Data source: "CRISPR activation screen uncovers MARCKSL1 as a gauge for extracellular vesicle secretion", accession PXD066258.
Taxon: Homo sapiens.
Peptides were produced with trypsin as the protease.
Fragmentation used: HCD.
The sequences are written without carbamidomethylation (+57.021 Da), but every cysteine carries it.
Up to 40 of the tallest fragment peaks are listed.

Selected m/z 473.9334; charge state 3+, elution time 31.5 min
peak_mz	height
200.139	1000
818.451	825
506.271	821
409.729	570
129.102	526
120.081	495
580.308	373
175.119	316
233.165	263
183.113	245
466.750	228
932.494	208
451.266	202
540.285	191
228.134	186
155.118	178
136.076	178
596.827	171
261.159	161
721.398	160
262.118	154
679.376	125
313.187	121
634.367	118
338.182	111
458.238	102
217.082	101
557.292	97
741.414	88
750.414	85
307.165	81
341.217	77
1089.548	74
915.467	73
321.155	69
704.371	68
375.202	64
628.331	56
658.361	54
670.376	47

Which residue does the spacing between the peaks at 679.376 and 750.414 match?
The spacing of 71.038 matches alanine (A), whose residue mass is 71.037.

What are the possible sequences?
1. DEAKLIAVEIYR [0.99]

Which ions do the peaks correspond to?
y(1) +R at 175.119; y(2) +Y at 338.182; y(3) +I at 451.266; y(4) +E at 580.308; y(5) +V at 679.376; y(6) +A at 750.414; b(5) at 557.292; b(6) +I at 670.376; b(7) +A at 741.414; y(2)-NH3 at 321.155; a(2) at 217.082; immonium Y at 136.076
Probably mixed in: NLLFNPSKPFSR (3+, m/z 473.93): b(2) at 228.134; b(3) at 341.217; y(4) at 506.271; y(5) at 634.367; y(6) at 721.398; y(7) at 818.451; y(8) at 932.494